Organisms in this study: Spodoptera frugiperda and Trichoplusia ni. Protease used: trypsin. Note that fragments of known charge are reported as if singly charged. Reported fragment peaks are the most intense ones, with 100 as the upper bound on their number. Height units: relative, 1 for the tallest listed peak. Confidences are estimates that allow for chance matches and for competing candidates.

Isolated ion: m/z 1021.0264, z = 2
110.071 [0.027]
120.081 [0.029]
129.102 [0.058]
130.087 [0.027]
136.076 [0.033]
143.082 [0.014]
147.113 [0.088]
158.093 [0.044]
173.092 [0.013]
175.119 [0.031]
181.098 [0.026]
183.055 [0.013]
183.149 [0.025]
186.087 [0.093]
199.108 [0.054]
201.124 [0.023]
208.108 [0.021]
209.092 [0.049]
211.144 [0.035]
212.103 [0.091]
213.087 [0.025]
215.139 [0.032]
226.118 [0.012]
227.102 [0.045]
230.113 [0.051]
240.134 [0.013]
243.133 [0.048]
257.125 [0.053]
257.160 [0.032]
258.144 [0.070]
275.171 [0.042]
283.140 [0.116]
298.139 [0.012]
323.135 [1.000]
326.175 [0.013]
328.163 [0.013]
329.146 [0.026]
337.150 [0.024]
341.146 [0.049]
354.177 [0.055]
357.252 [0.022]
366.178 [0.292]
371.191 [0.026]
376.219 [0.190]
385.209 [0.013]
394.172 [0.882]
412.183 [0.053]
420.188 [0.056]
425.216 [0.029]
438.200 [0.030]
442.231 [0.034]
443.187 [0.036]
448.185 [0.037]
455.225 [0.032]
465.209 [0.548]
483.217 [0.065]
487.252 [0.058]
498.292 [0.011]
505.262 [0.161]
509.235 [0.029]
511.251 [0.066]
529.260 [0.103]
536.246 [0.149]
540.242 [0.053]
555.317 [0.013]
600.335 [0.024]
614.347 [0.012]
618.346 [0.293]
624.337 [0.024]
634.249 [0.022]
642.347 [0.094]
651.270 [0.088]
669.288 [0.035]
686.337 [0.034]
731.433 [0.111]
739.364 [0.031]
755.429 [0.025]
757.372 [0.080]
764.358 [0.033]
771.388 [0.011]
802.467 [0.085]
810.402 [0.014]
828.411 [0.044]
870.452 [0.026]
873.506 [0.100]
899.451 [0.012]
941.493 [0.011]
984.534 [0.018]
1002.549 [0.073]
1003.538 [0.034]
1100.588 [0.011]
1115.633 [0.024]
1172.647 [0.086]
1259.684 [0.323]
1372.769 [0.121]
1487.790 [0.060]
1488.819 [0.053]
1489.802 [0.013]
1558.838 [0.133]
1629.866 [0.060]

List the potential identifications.
EPNAAADISGLEAAILETQK (confidence 0.99)

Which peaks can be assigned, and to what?
147.113	y1 +K
275.171	y2 +Q
376.219	y3 +T
505.262	y4 +E
618.346	y5 +L
731.433	y6 +I
802.467	y7 +A
873.506	y8 +A
1002.549	y9 +E
1115.633	y10 +L
1172.647	y11 +G
1259.684	y12 +S
1372.769	y13 +I
1487.790	y14 +D
1558.838	y15 +A
1629.866	y16 +A
227.102	b2 +EP
341.146	b3 +N
412.183	b4 +A
483.217	b5 +A
669.288	b7 +AD
129.102	y1-H2O
130.087	y1-NH3
257.160	y2-H2O
258.144	y2-NH3
487.252	y4-H2O
600.335	y5-H2O
984.534	y9-H2O
209.092	b2-H2O
323.135	b3-H2O
394.172	b4-H2O
465.209	b5-H2O
536.246	b6-H2O
651.270	b7-H2O
764.358	b8-H2O
199.108	a2
455.225	a5
143.082	internal AA
158.093	internal NA-CO
186.087	internal NA
201.124	internal IS
212.103	internal PN
215.139	internal LE-CO
230.113	internal TQ
243.133	internal LE
257.125	internal NAA
283.140	internal PNA
328.163	internal NAAA
329.146	internal AAAD
354.177	internal PNAA
371.191	internal AADI
385.209	internal LEAA
425.216	internal PNAAA
540.242	internal PNAAAD

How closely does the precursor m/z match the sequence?
The computed m/z is 1021.0260; the error is therefore +0.4 ppm.

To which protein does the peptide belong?
Uncharacterized protein LOC118280268 isoform X1 (LOC118280268, A0A9R0E2U8, Spodoptera frugiperda), residues 2524 to 2543 (other genes whose proteins hold it: 1).

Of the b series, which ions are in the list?
b2, b3, b4, b5 and b7.

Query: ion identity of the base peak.
For m/z 323.135, the assignment is b3-H2O: the first 3 residues (EPN), charge 1+ after loss of water.